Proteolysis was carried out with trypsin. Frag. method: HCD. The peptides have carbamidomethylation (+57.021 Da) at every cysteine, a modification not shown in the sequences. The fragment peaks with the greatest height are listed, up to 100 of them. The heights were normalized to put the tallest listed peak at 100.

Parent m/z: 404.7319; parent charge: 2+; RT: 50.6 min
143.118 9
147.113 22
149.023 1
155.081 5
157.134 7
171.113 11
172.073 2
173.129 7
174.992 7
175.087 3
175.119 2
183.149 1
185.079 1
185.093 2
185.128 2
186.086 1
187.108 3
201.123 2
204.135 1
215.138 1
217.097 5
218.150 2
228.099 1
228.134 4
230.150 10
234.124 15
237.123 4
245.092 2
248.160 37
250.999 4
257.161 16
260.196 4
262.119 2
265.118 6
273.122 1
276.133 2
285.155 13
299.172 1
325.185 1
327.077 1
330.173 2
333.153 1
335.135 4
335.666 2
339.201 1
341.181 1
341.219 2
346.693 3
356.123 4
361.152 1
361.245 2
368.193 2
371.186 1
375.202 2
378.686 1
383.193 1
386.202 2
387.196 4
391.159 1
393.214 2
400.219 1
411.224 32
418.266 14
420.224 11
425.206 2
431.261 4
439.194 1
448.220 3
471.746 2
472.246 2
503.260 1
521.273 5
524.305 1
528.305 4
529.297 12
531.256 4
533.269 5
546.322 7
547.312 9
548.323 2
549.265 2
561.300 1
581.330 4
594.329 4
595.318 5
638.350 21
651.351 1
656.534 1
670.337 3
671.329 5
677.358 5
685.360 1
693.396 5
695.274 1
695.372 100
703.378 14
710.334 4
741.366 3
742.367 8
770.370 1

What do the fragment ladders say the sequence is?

Neutral mass 807.449 Da (precursor m/z 404.7319, 2+).

y series from the C-terminal end, starting value H2O + H+ (19.018):
y1 147.113: +128.095 = K
y2 248.160: +101.047 = T
y3 411.224: +163.064 = Y
y4 524.305: +113.081 = L/I
y5 581.330: +57.025 = G
y6 638.350: +57.020 = G
y7 695.372: +57.022 = G
From the end of the y ladder to the whole peptide (MH+): 113.08 = L/I

We read the b series from the N-terminus, starting from a proton (1.007):
b2 171.113: +170.106 = maybe A + V, or G + L/I; order not shown
b3 228.134: +57.021 = G
b4 285.155: +57.021 = G
b6 561.300: +276.145 = maybe L/I + Y; order not shown
Subtract the last b ion from the whole peptide (MH+, less water): 229.15 = maybe K + T; order not shown

The match is the peptide IGGGIYTK. Its calculated mass is 807.449 Da. Note that the steps do not separate L from I.

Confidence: high
Fragment ions:
ion	m/z
a2	143.118
y1	147.113
b2	171.113
internal-GGG	172.073
b3	228.134
y2-H2O	230.150
internal-YT-CO	237.123
y2	248.160
a4	257.161
internal-YT	265.118
b4	285.155
y3-H2O	393.214
y3	411.224
y4	524.305
b6	561.300
y5	581.330
y6	638.350
y7-H2O	677.358
y7	695.372